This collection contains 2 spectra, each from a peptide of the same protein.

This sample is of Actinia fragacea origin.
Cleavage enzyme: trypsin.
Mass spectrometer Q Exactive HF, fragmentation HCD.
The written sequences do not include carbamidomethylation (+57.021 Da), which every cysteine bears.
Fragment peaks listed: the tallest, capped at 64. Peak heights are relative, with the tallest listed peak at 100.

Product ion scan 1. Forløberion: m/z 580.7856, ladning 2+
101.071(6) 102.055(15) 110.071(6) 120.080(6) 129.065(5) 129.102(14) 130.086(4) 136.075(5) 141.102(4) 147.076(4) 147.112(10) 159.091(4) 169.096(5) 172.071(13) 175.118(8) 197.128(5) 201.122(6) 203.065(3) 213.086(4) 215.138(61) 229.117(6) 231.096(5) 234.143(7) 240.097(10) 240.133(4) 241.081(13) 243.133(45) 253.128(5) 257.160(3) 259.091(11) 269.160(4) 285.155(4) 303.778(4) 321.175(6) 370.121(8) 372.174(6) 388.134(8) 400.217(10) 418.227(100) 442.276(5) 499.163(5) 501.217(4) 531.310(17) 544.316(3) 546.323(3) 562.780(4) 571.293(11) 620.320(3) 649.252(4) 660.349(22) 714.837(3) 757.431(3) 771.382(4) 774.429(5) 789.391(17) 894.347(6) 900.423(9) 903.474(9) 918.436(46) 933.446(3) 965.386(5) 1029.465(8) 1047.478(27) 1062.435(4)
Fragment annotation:
147.112 y1
234.143 y2
321.175 y3
418.227 y4
531.310 y5
660.349 y6
789.391 y7
918.436 y8
1047.478 y9
243.133 b2
372.174 b3
501.217 b4
129.102 y1-H2O
130.086 y1-NH3
400.217 y4-H2O
771.382 y7-H2O
900.423 y8-H2O
1029.465 y9-H2O
215.138 a2
231.096 internal EE-CO
241.081 internal EE-H2O
259.091 internal EE
370.121 internal EEE-H2O
388.134 internal EEE
102.055 E immonium
Best match: IEEEELPSSK 99%

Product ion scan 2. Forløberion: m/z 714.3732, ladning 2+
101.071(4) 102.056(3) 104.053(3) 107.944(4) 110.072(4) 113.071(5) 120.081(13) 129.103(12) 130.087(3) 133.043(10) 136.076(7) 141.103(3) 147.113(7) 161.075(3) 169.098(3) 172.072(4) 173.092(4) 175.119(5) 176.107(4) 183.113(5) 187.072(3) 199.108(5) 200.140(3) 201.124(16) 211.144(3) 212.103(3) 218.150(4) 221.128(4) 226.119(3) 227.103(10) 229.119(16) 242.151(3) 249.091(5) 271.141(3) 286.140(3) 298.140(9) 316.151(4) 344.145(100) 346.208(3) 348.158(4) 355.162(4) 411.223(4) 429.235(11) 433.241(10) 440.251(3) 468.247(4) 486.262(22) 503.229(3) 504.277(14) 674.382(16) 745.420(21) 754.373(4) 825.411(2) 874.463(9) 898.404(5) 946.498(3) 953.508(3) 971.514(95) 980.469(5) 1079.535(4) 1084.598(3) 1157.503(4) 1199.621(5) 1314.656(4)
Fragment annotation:
147.113 y1
218.150 y2
346.208 y3
433.241 y4
504.277 y5
674.382 y7
745.420 y8
874.463 y9
971.514 y10
486.262 y10^2
1084.598 y11
1199.621 y12
1314.656 y13
229.119 b2
344.145 b3
129.103 y1-H2O
130.087 y1-NH3
200.140 y2-H2O
953.508 y10-H2O
201.124 a2
316.151 a3
199.108 internal PE-CO
211.144 internal LP
227.103 internal PE
242.151 internal AGI
298.140 internal PEA
355.162 internal PEAG
411.223 internal LPEA
468.247 internal PEAGI
101.071 Q immonium
102.056 E immonium
Best match: IDDLPEAGIASQAK 99%

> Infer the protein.
Uncharacterized protein LOC116287130 isoform X1 (LOC116287130, A0A6P8HAV6, Actinia tenebrosa).

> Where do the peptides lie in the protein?
IDDLPEAGIASQAK (113-126), IEEEELPSSK (528-537).

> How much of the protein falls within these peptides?
Sequence coverage: 24/892 residues, 3%.